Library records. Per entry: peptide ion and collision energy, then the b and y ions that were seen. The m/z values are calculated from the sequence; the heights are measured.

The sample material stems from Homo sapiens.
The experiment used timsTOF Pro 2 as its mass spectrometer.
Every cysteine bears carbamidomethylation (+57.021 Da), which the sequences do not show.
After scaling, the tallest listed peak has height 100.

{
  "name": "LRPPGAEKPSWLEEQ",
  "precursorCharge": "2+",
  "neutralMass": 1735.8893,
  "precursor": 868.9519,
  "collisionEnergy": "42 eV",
  "ions": [[270.192, 100, "b2"], [849.494, 26, "b8"], [888.410, 43, "y7"], [1016.505, 15, "y8"], [1033.579, 46, "b10"], [1219.658, 44, "b11"], [1370.659, 36, "y12"], [1467.711, 39, "y13"], [1590.828, 48, "b14"]]
}

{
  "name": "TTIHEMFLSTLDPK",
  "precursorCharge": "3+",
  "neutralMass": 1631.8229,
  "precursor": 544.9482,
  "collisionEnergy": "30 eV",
  "ions": [[244.166, 55, "y2"], [453.246, 35, "b4"], [530.760, 38, "b9²⁺"], [573.324, 37, "y5"], [582.288, 29, "b5"], [660.356, 100, "y6"], [713.329, 61, "b6"], [860.397, 24, "b7"], [973.481, 32, "b8"]]
}

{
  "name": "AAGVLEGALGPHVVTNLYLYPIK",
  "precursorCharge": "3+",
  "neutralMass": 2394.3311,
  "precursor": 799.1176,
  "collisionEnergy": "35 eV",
  "ions": [[299.171, 71, "b4"], [357.250, 60, "y3"], [412.255, 55, "b5"], [520.313, 24, "y4"], [541.298, 42, "b6"], [598.320, 28, "b7"], [730.419, 60, "y12²⁺"], [782.441, 28, "b9"], [796.460, 27, "y6"], [807.456, 17, "y14²⁺"], [839.462, 23, "b10"], [863.998, 60, "y15²⁺"], [899.517, 62, "y16²⁺"], [928.027, 29, "y17²⁺"], [992.549, 100, "y18²⁺"], [1049.091, 45, "y19²⁺"], [1098.625, 38, "y20²⁺"], [1127.136, 14, "y21²⁺"], [1223.703, 49, "y10"]]
}

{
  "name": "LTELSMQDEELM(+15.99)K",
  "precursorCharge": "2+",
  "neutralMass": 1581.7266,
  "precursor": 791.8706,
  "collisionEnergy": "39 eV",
  "ions": [[344.182, 41, "b3"], [407.232, 84, "y3"], [457.266, 52, "b4"], [536.275, 82, "y4"], [780.344, 96, "y6"], [908.403, 100, "y7"], [1039.443, 83, "y8"], [1126.475, 16, "y9"], [1368.602, 53, "y11"]]
}

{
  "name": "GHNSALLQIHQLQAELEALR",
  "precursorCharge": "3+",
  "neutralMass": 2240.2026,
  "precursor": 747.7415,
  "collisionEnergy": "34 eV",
  "ions": [[195.088, 74, "b2"], [309.131, 62, "b3"], [359.240, 38, "y3"], [411.217, 62, "b8²⁺"], [467.200, 57, "b5"], [536.288, 40, "b10²⁺"], [580.284, 15, "b6"], [585.828, 69, "y10²⁺"], [600.318, 66, "b11²⁺"], [601.367, 38, "y5"], [654.357, 100, "y11²⁺"], [656.860, 74, "b12²⁺"], [693.368, 49, "b7"], [710.899, 19, "y12²⁺"], [730.409, 46, "y6"], [756.408, 25, "b14²⁺"], [774.928, 28, "y13²⁺"], [801.446, 43, "y7"], [821.426, 39, "b8"], [831.470, 32, "y14²⁺"], [888.012, 77, "y15²⁺"], [923.531, 55, "y16²⁺"], [929.505, 65, "y8"], [934.510, 39, "b9"], [941.992, 43, "b17²⁺"], [967.047, 92, "y17²⁺"], [977.511, 46, "b18²⁺"], [1024.068, 82, "y18²⁺"], [1042.589, 86, "y9"], [1170.648, 34, "y10"], [1307.707, 39, "y11"]]
}

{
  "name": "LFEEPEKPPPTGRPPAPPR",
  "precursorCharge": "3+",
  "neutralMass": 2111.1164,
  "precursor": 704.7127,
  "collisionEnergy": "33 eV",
  "ions": [[261.160, 51, "b2"], [390.202, 46, "b3"], [519.245, 48, "b4"], [537.314, 56, "y5"], [571.825, 85, "y11²⁺"], [620.352, 100, "y12²⁺"], [634.367, 43, "y6"], [684.399, 46, "y13²⁺"], [745.340, 44, "b6"], [748.920, 43, "y14²⁺"], [797.447, 90, "y15²⁺"], [861.968, 57, "y16²⁺"], [926.489, 74, "y17²⁺"]]
}

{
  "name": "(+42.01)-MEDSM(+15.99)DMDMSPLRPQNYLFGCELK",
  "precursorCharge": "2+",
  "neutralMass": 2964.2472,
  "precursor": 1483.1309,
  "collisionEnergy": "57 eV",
  "ions": [[303.101, 100, "b2"], [606.292, 91, "y5"], [753.360, 50, "y6"], [767.222, 95, "b6"], [866.444, 41, "y7"], [1013.290, 65, "b8"], [1143.550, 38, "y9"], [1231.362, 38, "b10"], [1368.662, 60, "y11"]]
}

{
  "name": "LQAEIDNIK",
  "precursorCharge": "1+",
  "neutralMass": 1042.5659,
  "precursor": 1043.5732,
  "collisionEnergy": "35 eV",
  "ions": [[374.240, 78, "y3"], [442.230, 67, "b4"], [489.267, 100, "y4"], [555.314, 75, "b5"], [802.430, 52, "y7"], [897.468, 56, "b8"]]
}

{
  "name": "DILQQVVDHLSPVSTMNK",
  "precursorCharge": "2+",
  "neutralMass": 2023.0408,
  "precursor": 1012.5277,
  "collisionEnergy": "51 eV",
  "ions": [[342.202, 52, "b3"], [392.196, 34, "y3"], [470.261, 44, "b4"], [493.244, 46, "y4"], [580.276, 46, "y5"], [598.320, 60, "b5"], [679.344, 44, "y6"], [697.388, 56, "b6"], [776.397, 59, "y7"], [863.429, 100, "y8"], [911.483, 39, "b8"], [976.513, 23, "y9"], [1048.542, 33, "b9"], [1113.572, 39, "y10"], [1161.626, 32, "b10"], [1228.599, 38, "y11"], [1248.658, 21, "b11"], [1327.667, 56, "y12"], [1444.779, 27, "b13"]]
}

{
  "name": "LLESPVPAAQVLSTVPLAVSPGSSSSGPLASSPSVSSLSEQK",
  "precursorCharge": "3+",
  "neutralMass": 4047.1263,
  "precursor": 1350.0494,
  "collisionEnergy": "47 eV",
  "ions": [[604.330, 87, "y5"], [639.371, 74, "b6"], [691.362, 77, "y6"], [874.439, 78, "y18²⁺"], [877.463, 88, "y8"], [1038.508, 100, "y22²⁺"], [1061.547, 67, "y10"], [1082.024, 62, "y23²⁺"], [1105.625, 64, "b11"], [1167.077, 79, "y25²⁺"], [1218.709, 35, "b12"], [1235.611, 7, "y12"], [1272.145, 38, "y27²⁺"], [1472.261, 78, "y31²⁺"]]
}

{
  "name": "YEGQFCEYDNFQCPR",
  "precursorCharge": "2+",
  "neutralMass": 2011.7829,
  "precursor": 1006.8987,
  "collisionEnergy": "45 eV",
  "ions": [[272.172, 11, "y2"], [293.113, 48, "b2"], [350.135, 65, "b3"], [432.202, 77, "y3"], [478.193, 36, "b4"], [560.261, 100, "y4"], [625.262, 59, "b5"], [707.329, 34, "y5"], [785.292, 30, "b6"], [821.372, 34, "y6"], [914.335, 47, "b7"], [936.399, 43, "y7"], [1077.398, 42, "b8"], [1099.463, 11, "y8"], [1192.425, 21, "b9"], [1228.505, 42, "y9"], [1388.536, 42, "y10"], [1535.604, 22, "y11"], [1581.595, 24, "b12"], [1663.663, 5, "y12"]]
}

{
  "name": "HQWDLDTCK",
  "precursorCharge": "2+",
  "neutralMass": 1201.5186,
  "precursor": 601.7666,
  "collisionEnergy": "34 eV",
  "ions": [[307.143, 15, "y2"], [408.191, 45, "y3"], [452.204, 89, "b3"], [523.218, 65, "y4"], [567.231, 43, "b4"], [636.302, 51, "y5"], [680.315, 100, "b5"], [751.329, 66, "y6"], [795.342, 59, "b6"], [896.390, 36, "b7"], [937.408, 59, "y7"], [1056.420, 32, "b8"], [1065.467, 45, "y8"]]
}